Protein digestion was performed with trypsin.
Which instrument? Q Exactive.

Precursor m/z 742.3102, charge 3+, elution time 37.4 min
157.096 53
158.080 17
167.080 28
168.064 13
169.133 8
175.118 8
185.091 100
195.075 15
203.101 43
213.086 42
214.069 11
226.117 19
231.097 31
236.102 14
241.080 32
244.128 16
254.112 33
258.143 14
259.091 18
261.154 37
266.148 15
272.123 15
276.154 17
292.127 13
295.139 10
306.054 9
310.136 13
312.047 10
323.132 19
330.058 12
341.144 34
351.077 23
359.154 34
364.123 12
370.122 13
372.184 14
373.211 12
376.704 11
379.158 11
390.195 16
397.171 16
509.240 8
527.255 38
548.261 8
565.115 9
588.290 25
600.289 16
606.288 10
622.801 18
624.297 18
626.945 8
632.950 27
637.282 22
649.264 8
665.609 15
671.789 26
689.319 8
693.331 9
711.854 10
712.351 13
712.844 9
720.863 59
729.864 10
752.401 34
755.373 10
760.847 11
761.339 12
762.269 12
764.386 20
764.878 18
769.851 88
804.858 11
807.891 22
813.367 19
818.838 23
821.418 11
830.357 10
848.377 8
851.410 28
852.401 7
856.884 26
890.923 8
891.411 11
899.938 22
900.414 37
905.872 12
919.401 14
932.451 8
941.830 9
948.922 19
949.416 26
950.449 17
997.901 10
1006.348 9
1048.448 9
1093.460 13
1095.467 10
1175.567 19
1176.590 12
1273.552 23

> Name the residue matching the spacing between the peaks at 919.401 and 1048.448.
The spacing of 129.047 matches glutamate (E), whose residue mass is 129.043.

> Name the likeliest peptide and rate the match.
* ETPSSSPVS(+79.97)PQES(+79.97)PKHENK (99%)

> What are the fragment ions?
261.154 y2, 390.195 y3, 527.255 y4, 752.401 y6, 376.704 y6^2+, 919.401 y7, 1048.448 y8, 1273.552 y10, 637.282 y10^2+, 818.838 y13^2+, 905.872 y15^2+, 997.901 y17^2+, 665.609 y17^3+, 231.097 b2, 244.128 y2-17, 372.184 y3-18, 509.240 y4-18, 821.418 y7-98, 1175.567 y10-98, 588.290 y10-98^2+, 671.789 y11-98^2+, 769.851 y13-98^2+, 813.367 y14-98^2+, 856.884 y15-98^2+, 948.922 y17-98^2+, 213.086 b2-18, 310.136 b3-18, 397.171 b4-18, 203.101 a2, 254.112 int. PSS-18, 272.123 int. PSS, 359.154 int. PSSS, 364.123 int. PVS(+79.97), 949.416 y17-98^2+ M+1